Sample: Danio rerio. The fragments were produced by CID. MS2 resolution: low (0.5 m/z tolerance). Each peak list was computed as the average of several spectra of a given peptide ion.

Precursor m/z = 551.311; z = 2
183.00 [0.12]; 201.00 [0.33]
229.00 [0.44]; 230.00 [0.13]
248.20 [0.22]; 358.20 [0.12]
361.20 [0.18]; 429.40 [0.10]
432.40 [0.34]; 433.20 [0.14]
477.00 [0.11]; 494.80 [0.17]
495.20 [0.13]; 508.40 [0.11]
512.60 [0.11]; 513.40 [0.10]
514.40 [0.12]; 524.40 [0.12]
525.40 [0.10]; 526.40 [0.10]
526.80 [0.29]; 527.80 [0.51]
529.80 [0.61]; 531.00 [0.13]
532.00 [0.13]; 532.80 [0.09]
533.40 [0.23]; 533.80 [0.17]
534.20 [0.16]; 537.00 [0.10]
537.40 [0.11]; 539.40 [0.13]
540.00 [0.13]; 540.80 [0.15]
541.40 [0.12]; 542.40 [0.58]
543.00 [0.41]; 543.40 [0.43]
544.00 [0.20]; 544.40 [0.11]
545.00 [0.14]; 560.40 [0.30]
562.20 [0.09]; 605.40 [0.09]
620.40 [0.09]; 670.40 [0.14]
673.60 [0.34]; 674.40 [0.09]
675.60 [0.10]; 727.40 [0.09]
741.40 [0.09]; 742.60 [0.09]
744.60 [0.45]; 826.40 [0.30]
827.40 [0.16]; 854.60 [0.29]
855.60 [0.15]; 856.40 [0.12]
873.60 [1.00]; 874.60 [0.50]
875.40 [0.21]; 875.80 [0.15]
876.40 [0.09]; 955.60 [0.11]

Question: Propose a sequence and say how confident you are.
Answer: VEEALQALTK
Certainty: confident
Other contenders: none in contention

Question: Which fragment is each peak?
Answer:
mz,ion
873.60,y8
874.60,y8 isotope
744.60,y7
432.40,y4
673.60,y6
560.40,y5
854.60,b8
248.20,y2
361.20,y3
670.40,b6
433.20,y4 isotope
358.20,b3
524.40,b5-H2O
955.60,b9
429.40,b4
741.40,b7
674.40,y6 isotope

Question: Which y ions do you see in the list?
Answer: y2, y3, y4, y5, y6, y7 and y8.